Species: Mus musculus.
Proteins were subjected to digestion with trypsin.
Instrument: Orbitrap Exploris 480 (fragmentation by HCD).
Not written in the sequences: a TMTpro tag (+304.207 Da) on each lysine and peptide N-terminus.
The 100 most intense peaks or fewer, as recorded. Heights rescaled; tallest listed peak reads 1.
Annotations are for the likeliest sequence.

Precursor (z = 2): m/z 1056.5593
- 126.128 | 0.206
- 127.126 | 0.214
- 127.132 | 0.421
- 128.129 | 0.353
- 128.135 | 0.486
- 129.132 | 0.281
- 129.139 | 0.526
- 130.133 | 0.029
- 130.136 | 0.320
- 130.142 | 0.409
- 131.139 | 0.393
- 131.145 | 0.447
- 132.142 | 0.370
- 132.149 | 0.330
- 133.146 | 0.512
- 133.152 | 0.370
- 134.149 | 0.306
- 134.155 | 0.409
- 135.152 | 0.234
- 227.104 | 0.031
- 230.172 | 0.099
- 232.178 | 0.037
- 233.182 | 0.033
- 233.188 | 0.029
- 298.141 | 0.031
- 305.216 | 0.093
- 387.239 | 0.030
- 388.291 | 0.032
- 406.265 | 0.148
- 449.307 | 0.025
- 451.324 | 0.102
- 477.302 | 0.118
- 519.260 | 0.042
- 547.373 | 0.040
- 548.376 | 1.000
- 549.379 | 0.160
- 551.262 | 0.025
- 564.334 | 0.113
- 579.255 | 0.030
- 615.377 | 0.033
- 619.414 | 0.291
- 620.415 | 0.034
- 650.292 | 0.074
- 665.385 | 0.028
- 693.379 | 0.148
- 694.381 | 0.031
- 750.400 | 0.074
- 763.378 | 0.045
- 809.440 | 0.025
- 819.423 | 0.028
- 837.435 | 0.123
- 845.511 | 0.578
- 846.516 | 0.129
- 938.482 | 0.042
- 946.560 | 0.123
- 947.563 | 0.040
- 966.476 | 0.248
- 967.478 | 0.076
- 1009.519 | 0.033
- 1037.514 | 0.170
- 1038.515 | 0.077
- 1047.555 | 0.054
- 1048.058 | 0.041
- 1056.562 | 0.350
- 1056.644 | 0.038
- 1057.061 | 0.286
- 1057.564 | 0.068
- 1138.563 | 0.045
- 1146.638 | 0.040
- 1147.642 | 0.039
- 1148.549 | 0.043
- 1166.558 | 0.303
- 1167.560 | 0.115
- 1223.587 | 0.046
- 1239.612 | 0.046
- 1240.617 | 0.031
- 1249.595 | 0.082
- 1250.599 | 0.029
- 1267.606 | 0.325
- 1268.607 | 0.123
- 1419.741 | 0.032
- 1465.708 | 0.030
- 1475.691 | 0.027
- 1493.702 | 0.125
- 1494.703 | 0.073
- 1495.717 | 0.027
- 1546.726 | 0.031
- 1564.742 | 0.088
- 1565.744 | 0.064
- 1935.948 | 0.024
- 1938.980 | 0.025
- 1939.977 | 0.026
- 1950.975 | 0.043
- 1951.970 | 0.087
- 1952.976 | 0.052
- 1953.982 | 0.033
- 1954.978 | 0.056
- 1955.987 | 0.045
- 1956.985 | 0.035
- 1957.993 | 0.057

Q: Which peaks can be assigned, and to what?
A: [(126.13, "reporter"), (127.13, "reporter"), (127.13, "reporter"), (128.13, "reporter"), (128.14, "reporter"), (129.13, "reporter"), (129.14, "reporter"), (130.13, "reporter"), (130.14, "reporter"), (130.14, "reporter"), (131.14, "reporter"), (131.15, "reporter"), (132.14, "reporter"), (132.15, "reporter"), (133.15, "reporter"), (133.15, "reporter"), (134.15, "reporter"), (134.16, "reporter"), (135.15, "reporter"), (227.10, "int. PE"), (298.14, "int. PEA"), (305.22, "tag ion"), (406.27, "b1"), (449.31, "a2"), (451.32, "y1"), (477.30, "b2"), (548.38, "y2"), (549.38, "y2 13C"), (564.33, "b3"), (619.41, "y3"), (620.42, "y3 13C"), (665.39, "a4"), (693.38, "b4"), (694.38, "b4 13C"), (750.40, "b5"), (809.44, "a6"), (819.42, "b6-18"), (837.44, "b6"), (845.51, "y5"), (846.52, "y5 13C"), (938.48, "a7"), (946.56, "y6"), (947.56, "y6 13C"), (966.48, "b7"), (967.48, "b7 13C"), (1009.52, "a8"), (1037.51, "b8"), (1038.52, "b8 13C"), (1047.56, "precursor-18^2+"), (1048.06, "precursor-18^2+ 13C"), (1056.56, "precursor^2+"), (1057.06, "precursor^2+ 13C"), (1057.56, "precursor^2+ 13C2"), (1138.56, "a9"), (1146.64, "y8"), (1147.64, "y8 13C"), (1148.55, "b9-18"), (1166.56, "b9"), (1167.56, "b9 13C"), (1239.61, "a10"), (1240.62, "a10 13C"), (1249.60, "b10-18"), (1250.60, "b10-18 13C"), (1267.61, "b10"), (1268.61, "b10 13C"), (1419.74, "y11"), (1465.71, "a12"), (1475.69, "b12-18"), (1493.70, "b12"), (1494.70, "b12 13C"), (1495.72, "b12 13C2"), (1546.73, "b13-18"), (1564.74, "b13"), (1565.74, "b13 13C")]

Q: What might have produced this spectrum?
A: TASEGSEAETPEAPK [0.99]